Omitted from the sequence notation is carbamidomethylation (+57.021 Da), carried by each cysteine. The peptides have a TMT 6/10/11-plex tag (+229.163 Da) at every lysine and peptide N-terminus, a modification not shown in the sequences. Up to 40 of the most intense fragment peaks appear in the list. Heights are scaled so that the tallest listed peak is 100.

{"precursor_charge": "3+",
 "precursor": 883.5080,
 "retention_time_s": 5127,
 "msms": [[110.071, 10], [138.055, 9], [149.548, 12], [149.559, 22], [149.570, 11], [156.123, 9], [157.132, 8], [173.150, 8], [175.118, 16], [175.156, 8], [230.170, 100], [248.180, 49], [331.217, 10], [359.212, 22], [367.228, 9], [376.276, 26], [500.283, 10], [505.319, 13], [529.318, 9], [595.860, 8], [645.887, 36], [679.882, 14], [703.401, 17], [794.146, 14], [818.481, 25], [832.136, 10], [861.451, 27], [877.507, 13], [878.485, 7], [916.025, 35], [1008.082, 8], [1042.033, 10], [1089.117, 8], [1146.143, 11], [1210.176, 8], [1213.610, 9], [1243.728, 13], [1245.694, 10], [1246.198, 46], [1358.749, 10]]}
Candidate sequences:
  ELGLEKDDKDAIEEK | secure
Mods: only the fixed ones
Chemical formula: C105[13C]16H202N22[15N]4O38
Error: -2.6 ppm
Backbone bonds with an ion: 9 of 14
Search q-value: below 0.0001
Source protein: Lon protease homolog, mitochondrial (LONP1, A0A8D1J7Z7)
Protein's organism: Sus scrofa
Measured neutral mass: 2647.502 Da
Residues the ladder does not order: L4-D7, K9-D10, A11-I12
Fragment assignments: 230.170: tag ion, 331.217: a1, 359.212: b1, 376.276: y1, 505.319: y2, 529.318: b3, 645.887: y7 2+, 679.882: b8 2+, 703.401: y8 2+, 818.481: y5, 877.507: prec-H2O 3+, 916.025: b10 2+, 1008.082: b12 2+, 1089.117: y13 2+, 1243.728: b7, 1358.749: b8

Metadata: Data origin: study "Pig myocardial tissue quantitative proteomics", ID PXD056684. Organism: Sus scrofa domesticus. Sample conditions: strain: Large White; material: myocardial tissue. Enzyme: trypsin. MS/MS on Orbitrap Fusion, fragmentation by HCD.